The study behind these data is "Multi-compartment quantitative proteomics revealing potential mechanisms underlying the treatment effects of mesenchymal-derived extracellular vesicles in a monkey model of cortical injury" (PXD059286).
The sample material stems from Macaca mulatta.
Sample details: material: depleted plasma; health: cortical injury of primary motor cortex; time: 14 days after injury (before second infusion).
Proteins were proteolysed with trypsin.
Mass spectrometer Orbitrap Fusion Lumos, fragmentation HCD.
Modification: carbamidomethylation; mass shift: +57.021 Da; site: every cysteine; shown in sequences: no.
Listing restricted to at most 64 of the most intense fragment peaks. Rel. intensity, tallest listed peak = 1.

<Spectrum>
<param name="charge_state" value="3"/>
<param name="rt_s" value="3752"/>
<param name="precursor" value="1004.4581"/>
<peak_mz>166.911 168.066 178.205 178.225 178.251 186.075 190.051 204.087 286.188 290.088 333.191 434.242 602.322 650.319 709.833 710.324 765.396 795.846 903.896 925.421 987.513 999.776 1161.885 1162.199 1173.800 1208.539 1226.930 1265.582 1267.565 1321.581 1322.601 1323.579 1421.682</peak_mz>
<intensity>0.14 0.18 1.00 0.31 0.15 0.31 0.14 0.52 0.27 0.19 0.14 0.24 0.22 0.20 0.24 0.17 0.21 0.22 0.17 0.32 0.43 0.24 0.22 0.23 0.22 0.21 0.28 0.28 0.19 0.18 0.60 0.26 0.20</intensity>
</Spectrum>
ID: AGLEKNYCRNPDGDVGGPWCYTTNPR[Methyl] [tentative]
Peak labels:
mz,ion
286.188,y2
602.322,y5
765.396,y6
925.421,y7
1208.539,y9
1265.582,y10
1322.601,y11
1421.682,y12
709.833,b12^2+
795.846,b14^2+